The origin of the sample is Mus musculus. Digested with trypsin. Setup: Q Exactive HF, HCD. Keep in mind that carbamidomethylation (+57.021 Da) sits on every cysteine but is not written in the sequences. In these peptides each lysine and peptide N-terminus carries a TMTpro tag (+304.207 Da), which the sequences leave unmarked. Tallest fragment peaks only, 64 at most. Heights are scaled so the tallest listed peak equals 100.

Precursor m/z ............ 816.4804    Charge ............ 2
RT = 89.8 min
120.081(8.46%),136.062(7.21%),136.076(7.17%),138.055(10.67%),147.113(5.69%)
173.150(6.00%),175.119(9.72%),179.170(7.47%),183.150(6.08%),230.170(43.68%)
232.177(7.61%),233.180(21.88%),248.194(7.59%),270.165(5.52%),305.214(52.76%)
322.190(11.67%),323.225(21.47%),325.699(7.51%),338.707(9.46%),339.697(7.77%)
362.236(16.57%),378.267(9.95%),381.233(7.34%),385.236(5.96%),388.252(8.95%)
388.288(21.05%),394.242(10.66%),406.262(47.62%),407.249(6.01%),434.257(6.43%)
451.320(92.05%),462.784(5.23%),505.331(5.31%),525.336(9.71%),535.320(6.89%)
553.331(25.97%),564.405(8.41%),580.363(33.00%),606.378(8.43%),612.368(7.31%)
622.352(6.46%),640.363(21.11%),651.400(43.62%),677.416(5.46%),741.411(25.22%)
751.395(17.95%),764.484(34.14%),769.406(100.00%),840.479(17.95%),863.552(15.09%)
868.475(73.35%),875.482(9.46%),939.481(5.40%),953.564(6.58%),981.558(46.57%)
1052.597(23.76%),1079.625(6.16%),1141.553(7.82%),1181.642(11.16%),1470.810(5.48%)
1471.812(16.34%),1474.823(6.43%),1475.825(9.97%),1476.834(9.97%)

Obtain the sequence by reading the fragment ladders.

With a charge of 2+, the precursor at m/z 816.4804 amounts to 1630.946 Da as a neutral molecule.

The y series goes from the C-terminus, and its starting value is water plus a proton (19.018):
y1 451.320: +432.302 = K(+304.21)
y2 580.363: +129.043 = E
y3 651.400: +71.037 = A
y4 764.484: +113.084 = L/I
y5 863.552: +99.068 = V
y7 1079.625: +216.073 = a gap (could be D + T, or E + S, in either order)
MH+ minus the last y ion: 552.33 = a gap (could be F + T, after taking off the terminal +304.21, in either order)

b fragments, read from the N-terminus, starting with one proton (1.007):
b1 406.262: +405.255 = T with the terminal +304.21
b2 553.331: +147.069 = F
b3 640.363: +87.032 = S
b4 769.406: +129.043 = E
b5 868.475: +99.069 = V
b6 981.558: +113.083 = L/I
b7 1052.597: +71.039 = A
b8 1181.642: +129.045 = E
Subtract the last b ion from the whole peptide (MH+, less water): 432.30 = K(+304.21)

Matched to TFSEVLAEK, 1630.943 Da calc. The steps do not tell L from I, so the letters chosen there are not shown by the ladders.

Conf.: 99%
Ions assigned: y1 at 451.320; y2 at 580.363; y3 at 651.400; y4 at 764.484; y5 at 863.552; y7 at 1079.625; b1 at 406.262; b2 at 553.331; b3 at 640.363; b4 at 769.406; b5 at 868.475; b6 at 981.558; b7 at 1052.597; b8 at 1181.642; b2-H2O at 535.320; b3-H2O at 622.352; b4-H2O at 751.395; a1 at 378.267; a2 at 525.336; a3 at 612.368; a4 at 741.411; a5 at 840.479; a6 at 953.564; immonium F at 120.081; whole tag at 305.214